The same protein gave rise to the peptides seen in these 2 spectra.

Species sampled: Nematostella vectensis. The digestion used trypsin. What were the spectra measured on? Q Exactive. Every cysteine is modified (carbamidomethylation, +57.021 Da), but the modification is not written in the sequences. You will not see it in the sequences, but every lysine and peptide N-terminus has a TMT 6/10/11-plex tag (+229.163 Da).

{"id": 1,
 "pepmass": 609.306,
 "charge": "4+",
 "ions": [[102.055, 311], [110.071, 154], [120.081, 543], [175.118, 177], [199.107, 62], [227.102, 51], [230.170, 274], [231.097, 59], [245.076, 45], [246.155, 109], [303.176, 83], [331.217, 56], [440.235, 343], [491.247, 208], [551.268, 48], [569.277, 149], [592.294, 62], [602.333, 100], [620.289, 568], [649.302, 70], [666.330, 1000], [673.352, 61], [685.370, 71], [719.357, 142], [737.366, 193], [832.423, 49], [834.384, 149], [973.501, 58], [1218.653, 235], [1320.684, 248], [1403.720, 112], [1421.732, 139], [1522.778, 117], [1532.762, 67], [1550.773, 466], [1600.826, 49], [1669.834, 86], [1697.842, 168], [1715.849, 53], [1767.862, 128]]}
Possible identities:
1) TCEVDEKTEFAPQ(+0.98)HQR - very strong, 98%
Labelled peaks: 102.06 is immonium E | 110.07 is immonium H | 120.08 is immonium F | 175.12 is y1 | 199.11 is internal PQ(+0.98)-28 | 227.10 is internal PQ(+0.98) | 230.17 is whole tag | 231.10 is internal TE | 245.08 is internal DE | 303.18 is y2 | 331.22 is b1 | 440.24 is y3 | 491.25 is b2 | 551.27 is y4-18 | 569.28 is y4 | 592.29 is a3 | 602.33 is internal DEK | 620.29 is b3 | 649.30 is y5-17 | 666.33 is y5 | 719.36 is b4 | 737.37 is y6 | 834.38 is b5 | 1320.68 is b7 | 1403.72 is b8-18 | 1421.73 is b8 | 1522.78 is a9 | 1532.76 is b9-18 | 1550.77 is b9 | 1600.83 is y11 | 1697.84 is b10 | 1715.85 is y12

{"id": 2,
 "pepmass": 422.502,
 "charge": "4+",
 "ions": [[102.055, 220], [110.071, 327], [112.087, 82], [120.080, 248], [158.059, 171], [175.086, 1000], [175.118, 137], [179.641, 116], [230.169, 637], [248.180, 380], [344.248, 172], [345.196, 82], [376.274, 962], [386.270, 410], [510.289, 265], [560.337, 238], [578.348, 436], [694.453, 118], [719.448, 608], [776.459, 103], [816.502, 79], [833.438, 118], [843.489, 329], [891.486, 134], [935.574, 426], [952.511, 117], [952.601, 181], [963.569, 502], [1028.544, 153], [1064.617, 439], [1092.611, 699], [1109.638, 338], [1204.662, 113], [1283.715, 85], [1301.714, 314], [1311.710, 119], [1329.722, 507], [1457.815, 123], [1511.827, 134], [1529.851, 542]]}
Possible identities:
1) RPPRPFEW(+15.99)K - strong, 90%
Labelled peaks: 102.06 is immonium E | 112.09 is immonium R-17 | 120.08 is immonium F | 230.17 is whole tag | 345.20 is y3-18^2 | 376.27 is y1 | 386.27 is b1 | 560.34 is y2-18 | 578.35 is y2 | 719.45 is b4-17 | 816.50 is b5-17 | 963.57 is b6-17 | 1092.61 is b7-17 | 1109.64 is b7 | 1204.66 is y7 | 1283.72 is y8-18 | 1301.71 is y8 | 1311.71 is b8

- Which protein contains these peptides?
  Uncharacterized protein (NEMVEDRAFT_v1g243450, A7S7W7).

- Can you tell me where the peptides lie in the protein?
  RPPRPFEWK (37-45), TCEVDEKTEFAPQHQR (482-497).

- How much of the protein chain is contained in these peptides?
  25 of 678 amino acid residues (4%).